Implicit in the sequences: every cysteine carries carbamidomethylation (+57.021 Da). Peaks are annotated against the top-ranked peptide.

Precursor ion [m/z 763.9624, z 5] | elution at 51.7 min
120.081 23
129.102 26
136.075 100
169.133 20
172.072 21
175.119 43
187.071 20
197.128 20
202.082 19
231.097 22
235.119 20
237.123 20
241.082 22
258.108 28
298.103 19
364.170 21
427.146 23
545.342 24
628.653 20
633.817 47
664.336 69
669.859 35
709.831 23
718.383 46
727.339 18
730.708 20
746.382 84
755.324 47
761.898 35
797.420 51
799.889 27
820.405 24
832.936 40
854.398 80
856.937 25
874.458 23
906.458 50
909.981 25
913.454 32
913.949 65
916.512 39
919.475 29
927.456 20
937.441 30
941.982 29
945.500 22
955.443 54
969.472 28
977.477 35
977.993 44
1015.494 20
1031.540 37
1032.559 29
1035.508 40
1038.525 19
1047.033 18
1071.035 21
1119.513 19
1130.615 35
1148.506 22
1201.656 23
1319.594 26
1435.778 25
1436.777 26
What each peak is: y1 = 175.12, y4 = 545.34, y8 = 916.51, y9 = 1031.54, y10 = 1130.62, y11 = 1201.66, y12++ = 669.86, y13 = 1435.78, y13++ = 718.38, y14++ = 761.90, y15++ = 797.42, y16++ = 832.94, y17++ = 906.46, y18++ = 941.98, y19++ = 977.48, b6 = 755.32, b7 = 854.40, b8 = 955.44, b11 = 1319.59, b12++ = 709.83, y17-CH4SO++ = 874.46, y18-CH4SO++ = 909.98, y19-CH4SO++ = 945.50, b8-H2O = 937.44, a8 = 927.46, internal-GN = 172.07, internal-AD = 187.07, internal-SN = 202.08, internal-PH = 235.12, internal-ADA = 258.11, immonium F = 120.08, immonium Y = 136.08, y13 isotope = 1436.78
Sequence: SRCFGFVTYSNVEEADAAM(ox)AASPHAVDGNTVELKR, 99%
Molecular formula: C162H251N47O56S2 | Calculated mass: 3814.7679 Da | Protein match: Heterogeneous nuclear ribonucleoprotein A0 (HNRNPA0, Q13151) | Organism: Homo sapiens | Observed mass: 3814.776 Da | Residues whose order the peaks leave open: S1-F6, Y9-N11, E13-D16, G28-V31, E32-K34

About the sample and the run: The biological material was derived from Homo sapiens. Sample details: clinical group: histologically normal; time: fetal; material: ovary; extract: basic reversed-phase peptide fractionation; method: basic reversed-phase fractionation, LTQ Orbitrap Elite; fraction: 24. Digestion protease: trypsin. Note that fragmentation was by HCD.